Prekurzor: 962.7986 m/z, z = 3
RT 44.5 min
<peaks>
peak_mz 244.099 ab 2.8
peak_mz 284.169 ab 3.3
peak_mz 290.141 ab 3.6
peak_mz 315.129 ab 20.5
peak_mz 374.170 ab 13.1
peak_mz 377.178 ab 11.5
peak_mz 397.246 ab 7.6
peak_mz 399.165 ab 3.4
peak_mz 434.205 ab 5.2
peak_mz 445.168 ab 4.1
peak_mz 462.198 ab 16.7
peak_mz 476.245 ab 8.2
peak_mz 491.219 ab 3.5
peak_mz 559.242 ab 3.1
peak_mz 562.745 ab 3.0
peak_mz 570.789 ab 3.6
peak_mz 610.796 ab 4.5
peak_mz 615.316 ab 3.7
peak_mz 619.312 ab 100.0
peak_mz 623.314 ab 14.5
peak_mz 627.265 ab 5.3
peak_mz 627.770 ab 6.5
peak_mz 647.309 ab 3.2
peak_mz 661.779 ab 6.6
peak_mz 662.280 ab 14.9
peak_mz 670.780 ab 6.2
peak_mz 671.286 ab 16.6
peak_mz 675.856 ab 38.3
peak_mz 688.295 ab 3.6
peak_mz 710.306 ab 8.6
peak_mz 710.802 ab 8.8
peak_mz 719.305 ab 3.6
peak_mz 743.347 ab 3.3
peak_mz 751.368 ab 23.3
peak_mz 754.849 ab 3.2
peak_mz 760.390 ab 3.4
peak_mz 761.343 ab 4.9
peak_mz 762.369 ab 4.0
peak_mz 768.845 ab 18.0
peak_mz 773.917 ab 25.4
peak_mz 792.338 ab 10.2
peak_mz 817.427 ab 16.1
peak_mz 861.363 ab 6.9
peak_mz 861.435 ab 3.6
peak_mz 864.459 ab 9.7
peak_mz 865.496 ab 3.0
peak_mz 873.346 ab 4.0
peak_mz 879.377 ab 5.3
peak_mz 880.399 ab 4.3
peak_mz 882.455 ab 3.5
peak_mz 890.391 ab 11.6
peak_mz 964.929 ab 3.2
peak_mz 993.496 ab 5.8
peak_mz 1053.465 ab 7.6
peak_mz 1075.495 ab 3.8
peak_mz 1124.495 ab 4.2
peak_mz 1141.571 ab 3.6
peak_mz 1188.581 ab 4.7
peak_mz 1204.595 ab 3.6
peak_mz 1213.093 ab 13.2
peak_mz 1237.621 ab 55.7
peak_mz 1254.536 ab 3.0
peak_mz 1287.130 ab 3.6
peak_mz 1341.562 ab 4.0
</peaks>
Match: ANEFPTTEYAESPVLPFEIQFVSDR (prob. 0.90); ANEFPTTEYEASPVLPFEIQFVSDR (prob. 0.05)
Molecular formula: C132H192N30O43; Monoisotopic mass: 2885.3760 Da; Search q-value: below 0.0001; From protein: Alpha-xylosidase (yicI_1, A0AAC9D1D9); Position in protein: 93-117; Neutral mass: 2885.374 Da; Order not fixed by the main ion series: A1-E3, P13-V14, D24-R25
Peak identities for the first candidate: 619.312 -> y10(2+), 1237.621 -> y10, 675.856 -> y11(2+), 773.917 -> y13(2+), 751.368 -> y6, 315.129 -> b3, 462.198 -> b4, 817.427 -> y14(2+), 623.314 -> y5, 1213.093 -> y21(2+), 374.170 -> internal EFP, 890.391 -> b8, 377.178 -> y3, 864.459 -> y7, 476.245 -> y4, 397.246 -> internal SPVL, 1053.465 -> b9, 993.496 -> y8, 434.205 -> a4, 761.343 -> b7, 610.796 -> y10-NH3(2+), 1124.495 -> b10, 445.168 -> b4-NH3, 873.346 -> b8-NH3, 615.316 -> internal PFEIQ, 570.789 -> y9(2+), 1204.595 -> y21-NH3(2+), 290.141 -> y2, 743.347 -> b7-H2O, 559.242 -> b5

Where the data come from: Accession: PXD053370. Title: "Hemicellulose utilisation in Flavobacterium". Sample origin: Flavobacterium sp. F52. For digestion, trypsin was used. The instrument used was Orbitrap Fusion.